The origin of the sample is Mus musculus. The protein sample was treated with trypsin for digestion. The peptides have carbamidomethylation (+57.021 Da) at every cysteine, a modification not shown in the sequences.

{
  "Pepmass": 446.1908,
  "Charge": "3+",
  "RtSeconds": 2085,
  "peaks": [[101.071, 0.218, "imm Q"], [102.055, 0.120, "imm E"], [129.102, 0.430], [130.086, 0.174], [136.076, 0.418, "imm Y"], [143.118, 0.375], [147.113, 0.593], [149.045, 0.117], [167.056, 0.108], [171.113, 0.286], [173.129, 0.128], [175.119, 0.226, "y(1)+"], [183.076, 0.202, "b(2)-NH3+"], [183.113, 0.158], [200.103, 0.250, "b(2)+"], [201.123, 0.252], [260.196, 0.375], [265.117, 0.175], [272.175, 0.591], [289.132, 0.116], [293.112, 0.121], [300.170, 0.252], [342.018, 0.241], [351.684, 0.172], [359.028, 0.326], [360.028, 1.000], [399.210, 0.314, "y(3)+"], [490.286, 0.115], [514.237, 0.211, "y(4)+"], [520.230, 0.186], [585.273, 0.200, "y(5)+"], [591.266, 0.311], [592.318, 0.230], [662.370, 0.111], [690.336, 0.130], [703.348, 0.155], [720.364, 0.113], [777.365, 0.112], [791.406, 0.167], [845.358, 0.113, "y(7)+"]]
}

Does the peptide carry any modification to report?
Yes, the peptide bears deamidation on N8.

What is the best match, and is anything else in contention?
- AQYEEMAN(+0.98)HSR (0.99)

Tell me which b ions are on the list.
b2.

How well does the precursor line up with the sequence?
Calculation gives m/z 446.1911, hence an error of -0.6 ppm.

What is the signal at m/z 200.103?
The signal at m/z 200.103 is annotated b(2)+: the first 2 residues (AQ), charge 1+.

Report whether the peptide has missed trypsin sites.
No, none.